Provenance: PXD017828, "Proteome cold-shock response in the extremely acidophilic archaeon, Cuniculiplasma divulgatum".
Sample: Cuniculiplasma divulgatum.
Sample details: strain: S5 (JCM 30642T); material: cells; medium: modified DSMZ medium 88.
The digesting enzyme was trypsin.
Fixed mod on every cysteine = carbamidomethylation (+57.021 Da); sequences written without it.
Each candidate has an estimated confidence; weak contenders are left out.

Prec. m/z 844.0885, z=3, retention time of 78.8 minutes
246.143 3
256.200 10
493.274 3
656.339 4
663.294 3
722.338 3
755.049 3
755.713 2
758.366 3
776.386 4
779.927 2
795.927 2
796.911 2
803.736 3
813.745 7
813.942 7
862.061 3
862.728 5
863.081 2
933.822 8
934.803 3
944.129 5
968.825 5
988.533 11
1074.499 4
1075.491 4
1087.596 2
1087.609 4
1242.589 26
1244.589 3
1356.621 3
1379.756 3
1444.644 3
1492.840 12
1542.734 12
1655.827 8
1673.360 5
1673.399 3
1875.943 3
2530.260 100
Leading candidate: YSPESVIVIVSNPADTMAYAFQK
Chance of being right: 0.90
Mods: none; Elemental formula: C115H176N26O36S; Calculated monoisotopic mass: 2529.2461 Da; Error: -1.0 ppm; Source protein: Malate dehydrogenase (CPM_0403, A0A1N5T270); Protein's organism: Cuniculiplasma divulgatum; Precursor neutral mass: 2529.244 Da
Peak annotations: 2530.26: precursor, 1242.59: y11, 1542.73: y14, 988.53: b9, 1655.83: y15, 656.34: y5, 776.39: b7, 1087.61: b10, 1074.50: y9, 722.34: y13²⁺, 663.29: b6, 1356.62: y12, 493.27: y4, 758.37: b7-H2O